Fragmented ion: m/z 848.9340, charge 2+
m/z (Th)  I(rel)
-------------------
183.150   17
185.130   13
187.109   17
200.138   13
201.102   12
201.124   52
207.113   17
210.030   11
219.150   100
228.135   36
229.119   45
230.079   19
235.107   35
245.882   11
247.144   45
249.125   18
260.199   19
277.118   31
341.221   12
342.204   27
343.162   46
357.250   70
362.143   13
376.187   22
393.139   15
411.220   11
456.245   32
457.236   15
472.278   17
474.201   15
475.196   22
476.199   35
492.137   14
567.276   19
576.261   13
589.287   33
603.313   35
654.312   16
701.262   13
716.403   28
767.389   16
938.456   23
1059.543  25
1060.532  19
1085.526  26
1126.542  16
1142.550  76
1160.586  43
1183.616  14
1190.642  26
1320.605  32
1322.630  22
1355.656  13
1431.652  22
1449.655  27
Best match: DIINVGFGNLSYEQK
Est. probability: 99%
Close rivals: none
PTMs: none; Matched intensity: 24%; Cleavages seen: 9 of 14; Residues whose order the peaks leave open: D1-I2, G8-N9, Y12-K15
Labelled peaks: 1142.550 is y10, 201.124 is a2, 229.119 is b2, 456.245 is b4, 342.204 is b3, 1085.526 is y9, 938.456 is y8, 567.276 is y4, 654.312 is y5, 767.389 is y6, 1355.656 is y12
Another precursor seems to contribute: VFEC(cam)TDDIIMDPIK [z=2] - 247.144 is b2, 260.199 is y2, 357.250 is y3, 376.187 is b3, 472.278 is y4, 603.313 is y5, 716.403 is y6, 1059.543 is y9, 1160.586 is y10, 1449.655 is y12

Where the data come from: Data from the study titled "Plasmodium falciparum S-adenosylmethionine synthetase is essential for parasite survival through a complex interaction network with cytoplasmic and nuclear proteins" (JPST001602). The sample: organism: Plasmodium falciparum; strain: NF54; extract: streptavidin pull-down of biotinylated proteins; method: nanoLC-MS/MS Orbitrap Exploris 480 DDA positive mode. Digestion of the proteins employed trypsin. Fragmentation used: HCD.